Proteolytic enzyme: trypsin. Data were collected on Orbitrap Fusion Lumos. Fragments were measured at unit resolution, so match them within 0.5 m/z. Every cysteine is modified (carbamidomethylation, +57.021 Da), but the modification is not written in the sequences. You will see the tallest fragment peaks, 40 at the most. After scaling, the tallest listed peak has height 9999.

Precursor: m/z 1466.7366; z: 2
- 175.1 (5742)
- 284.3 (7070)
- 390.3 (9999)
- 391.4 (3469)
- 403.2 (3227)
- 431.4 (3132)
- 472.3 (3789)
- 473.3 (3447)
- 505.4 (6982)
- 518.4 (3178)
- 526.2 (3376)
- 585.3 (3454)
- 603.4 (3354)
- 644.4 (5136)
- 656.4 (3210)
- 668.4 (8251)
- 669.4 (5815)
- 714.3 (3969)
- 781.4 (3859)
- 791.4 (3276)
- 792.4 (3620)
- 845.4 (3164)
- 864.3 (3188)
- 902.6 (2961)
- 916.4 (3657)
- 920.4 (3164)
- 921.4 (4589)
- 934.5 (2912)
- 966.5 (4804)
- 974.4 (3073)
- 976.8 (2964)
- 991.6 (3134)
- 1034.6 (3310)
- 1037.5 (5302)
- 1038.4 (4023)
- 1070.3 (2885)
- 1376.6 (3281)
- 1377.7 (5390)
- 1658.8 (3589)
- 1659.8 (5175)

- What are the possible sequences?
  VALFSTGDELQLPGQPLEAGQIYDTNR
P(correct): 0.99

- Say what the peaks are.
  y1	175.1
b3	284.3
y3	390.3
y3 isotope	391.4
b4	431.4
y4	505.4
b5	518.4
y5	668.4
y6	781.4
b8	791.4
b9-H2O	902.6
b9	920.4
y8	966.5
y9	1037.5
y9 isotope	1038.4
y12	1376.6
y15	1658.8

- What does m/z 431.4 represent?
  m/z 431.4 corresponds to b4, i.e. the first 4 residues (VALF), charge 1+.

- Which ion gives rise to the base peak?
  You are looking at y3 at m/z 390.3, which corresponds to the last 3 residues (TNR), charge 1+.

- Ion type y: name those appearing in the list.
  y1, y3, y4, y5, y6, y8, y9, y12 and y15.

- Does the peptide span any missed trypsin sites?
  None present.